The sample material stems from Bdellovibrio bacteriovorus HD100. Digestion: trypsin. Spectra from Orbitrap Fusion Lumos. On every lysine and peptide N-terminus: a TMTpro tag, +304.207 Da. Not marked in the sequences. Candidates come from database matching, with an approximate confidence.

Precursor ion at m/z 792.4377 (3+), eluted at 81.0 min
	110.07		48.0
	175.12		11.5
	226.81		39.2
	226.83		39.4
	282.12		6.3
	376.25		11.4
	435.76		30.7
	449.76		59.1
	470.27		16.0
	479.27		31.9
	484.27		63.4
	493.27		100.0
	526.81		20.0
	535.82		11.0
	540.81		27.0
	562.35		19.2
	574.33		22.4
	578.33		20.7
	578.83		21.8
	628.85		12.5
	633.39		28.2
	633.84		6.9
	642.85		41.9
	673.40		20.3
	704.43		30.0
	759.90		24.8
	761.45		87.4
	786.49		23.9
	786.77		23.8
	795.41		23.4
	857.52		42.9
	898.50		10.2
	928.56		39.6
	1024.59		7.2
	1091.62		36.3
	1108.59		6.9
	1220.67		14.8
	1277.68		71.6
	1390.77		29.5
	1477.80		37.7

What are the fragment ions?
{"175.12": "y(1)", "574.33": "y(6)", "673.40": "y(7)", "786.49": "y(8)", "857.52": "y(9)", "928.56": "y(10)", "1091.62": "y(11)", "1220.67": "y(12)", "1277.68": "y(13)", "1390.77": "y(14)", "1477.80": "y(15)", "376.25": "b(1)", "562.35": "b(3)", "633.39": "b(4)", "704.43": "b(5)", "761.45": "b(6)", "898.50": "b(7)", "449.76": "b(7)++", "493.27": "b(8)++", "578.33": "b(10)++", "642.85": "b(11)++", "759.90": "b(13)++", "795.41": "b(14)++", "484.27": "b(8)-H2O++", "540.81": "b(9)-H2O++", "633.84": "b(11)-H2O++", "282.12": "GHS internal", "110.07": "immonium H", "578.83": "b(10)++ iso1"}

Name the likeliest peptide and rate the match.
ASVAAGHSIGEYAALVAAGVTR
Reliability: 99%

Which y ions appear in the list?
y1, y6, y7, y8, y9, y10, y11, y12, y13, y14 and y15.

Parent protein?
Malonyl CoA-acyl carrier protein transacylase (fabD, Q6MLJ6), residues 83 to 104.